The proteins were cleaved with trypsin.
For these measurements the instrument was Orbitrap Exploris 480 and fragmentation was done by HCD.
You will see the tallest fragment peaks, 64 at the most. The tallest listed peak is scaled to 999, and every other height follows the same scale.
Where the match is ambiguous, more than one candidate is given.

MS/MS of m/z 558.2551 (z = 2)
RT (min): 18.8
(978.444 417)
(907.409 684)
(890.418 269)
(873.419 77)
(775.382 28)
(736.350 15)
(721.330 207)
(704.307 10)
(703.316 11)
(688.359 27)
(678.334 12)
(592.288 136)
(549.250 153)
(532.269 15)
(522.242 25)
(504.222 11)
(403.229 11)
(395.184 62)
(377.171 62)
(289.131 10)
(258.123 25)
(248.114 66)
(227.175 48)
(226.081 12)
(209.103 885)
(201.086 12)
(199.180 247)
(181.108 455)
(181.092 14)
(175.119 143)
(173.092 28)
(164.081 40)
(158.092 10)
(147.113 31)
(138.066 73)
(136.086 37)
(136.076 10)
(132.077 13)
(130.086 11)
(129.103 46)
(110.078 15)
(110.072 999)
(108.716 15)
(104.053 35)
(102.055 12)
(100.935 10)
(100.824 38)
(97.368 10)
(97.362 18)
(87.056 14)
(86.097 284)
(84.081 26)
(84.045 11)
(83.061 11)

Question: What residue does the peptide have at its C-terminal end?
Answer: Arginine, written R.

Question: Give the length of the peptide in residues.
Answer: 9 residues.

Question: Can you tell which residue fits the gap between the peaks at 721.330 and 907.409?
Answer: Gap: 186.079 | Match: tryptophan (W) | Residue mass: 186.079

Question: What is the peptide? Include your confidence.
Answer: HAWEANTMR
P(correct): 99%

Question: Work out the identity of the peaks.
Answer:
  84.045 imm. E-H2O
  87.056 imm. N
  102.055 imm. E
  104.053 imm. M
  110.072 imm. H
  158.092 y1-NH3
  173.092 int. EA-CO
  175.119 y1
  181.108 a2
  201.086 int. EA
  209.103 b2
  258.123 int. AW
  289.131 y2-NH3
  377.171 b3-H2O
  395.184 b3
  504.222 y4-NH3
  549.250 precursor-H2O^2
  592.288 y5
  703.316 y6-H2O
  704.307 y6-NH3
  721.330 y6
  907.409 y7
  978.444 y8
Probably mixed in: LIDSGVEQGAK (2+, m/z 558.80): y1 147.113, b2 227.175, y4 403.229, y5 532.269, y7 688.359, y9 890.418